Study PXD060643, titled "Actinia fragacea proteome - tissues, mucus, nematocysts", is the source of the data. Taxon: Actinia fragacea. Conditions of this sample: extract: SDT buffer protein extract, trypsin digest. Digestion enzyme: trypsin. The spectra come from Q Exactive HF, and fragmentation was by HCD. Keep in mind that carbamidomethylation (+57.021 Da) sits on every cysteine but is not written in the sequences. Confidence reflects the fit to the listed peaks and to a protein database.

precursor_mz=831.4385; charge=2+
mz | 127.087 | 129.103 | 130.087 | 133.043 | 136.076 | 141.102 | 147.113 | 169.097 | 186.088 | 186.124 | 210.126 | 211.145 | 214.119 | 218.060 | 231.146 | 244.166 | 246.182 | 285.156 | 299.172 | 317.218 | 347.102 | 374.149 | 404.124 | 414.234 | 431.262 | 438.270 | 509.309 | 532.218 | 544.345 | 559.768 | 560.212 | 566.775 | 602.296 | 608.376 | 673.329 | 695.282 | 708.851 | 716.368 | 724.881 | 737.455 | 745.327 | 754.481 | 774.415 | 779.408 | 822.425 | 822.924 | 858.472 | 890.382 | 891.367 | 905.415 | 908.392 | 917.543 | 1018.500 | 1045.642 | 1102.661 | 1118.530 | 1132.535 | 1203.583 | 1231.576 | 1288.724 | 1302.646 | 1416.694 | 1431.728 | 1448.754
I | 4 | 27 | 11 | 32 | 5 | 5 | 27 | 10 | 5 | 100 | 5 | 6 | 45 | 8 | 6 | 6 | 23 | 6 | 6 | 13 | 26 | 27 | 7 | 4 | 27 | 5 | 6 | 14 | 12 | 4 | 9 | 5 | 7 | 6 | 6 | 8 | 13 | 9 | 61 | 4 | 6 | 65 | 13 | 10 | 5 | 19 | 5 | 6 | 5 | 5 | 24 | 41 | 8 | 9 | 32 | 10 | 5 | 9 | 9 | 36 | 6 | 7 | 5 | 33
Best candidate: NVCGEGKYPLINAVK (0.99)
Calculated monoisotopic mass: 1660.8607 Da; Error: +1.1 ppm; Bond coverage: 12 of 14; From protein: Acidic mammalian chitinase-like (LOC116288316, A0A6P8HE76); Location: 365-379; Order not shown by the fragments: G4-E5, P9-L10
Assignments: y1-H2O 129.103 | y1-NH3 130.087 | imm(C(cam)) 133.043 | imm(Y) 136.076 | y1 147.113 | int NA 186.088 | a2 186.124 | int PL 211.145 | b2 214.119 | int CG 218.060 | y2 246.182 | int NAV 285.156 | int INA 299.172 | y3 317.218 | int CGE 347.102 | b3 374.149 | int CGEG 404.124 | y4-NH3 414.234 | y4 431.262 | int PLIN 438.270 | int PLINA 509.309 | a5 532.218 | y5 544.345 | b10++ 559.768 | b5 560.212 | int PLINAV 608.376 | b12++ 673.329 | b13++ 708.851 | y13-NH3++ 716.368 | y13++ 724.881 | y7-NH3 737.455 | b7 745.327 | y7 754.481 | y14++ 774.415 | prec-H2O++ 822.425 | prec-NH3++ 822.924 | b8-H2O 890.382 | b8-NH3 891.367 | b8 908.392 | y8 917.543 | y9 1045.642 | y10 1102.661 | b10 1118.530 | y12 1288.724 | b13 1416.694 | y13-NH3 1431.728 | y13 1448.754